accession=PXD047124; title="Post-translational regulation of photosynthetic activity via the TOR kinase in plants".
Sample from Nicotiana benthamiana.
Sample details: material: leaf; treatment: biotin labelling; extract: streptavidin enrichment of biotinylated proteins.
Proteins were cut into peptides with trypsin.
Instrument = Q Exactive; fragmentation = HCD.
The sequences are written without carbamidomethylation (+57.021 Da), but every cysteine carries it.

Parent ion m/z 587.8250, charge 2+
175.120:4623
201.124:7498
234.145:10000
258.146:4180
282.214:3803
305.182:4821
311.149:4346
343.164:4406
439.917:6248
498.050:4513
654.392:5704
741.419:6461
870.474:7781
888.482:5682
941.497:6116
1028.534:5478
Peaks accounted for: 234.15 (y2) | 305.18 (y3) | 654.39 (b6) | 741.42 (b7) | 870.47 (b8) | 941.50 (b9) | 1028.53 (b10)
ID: RADVIVSEASK [0.99]
PTMs: none
Elemental formula: C49H87N15O18
Calculated monoisotopic mass: 1173.6354 Da
Error: +0.1 ppm
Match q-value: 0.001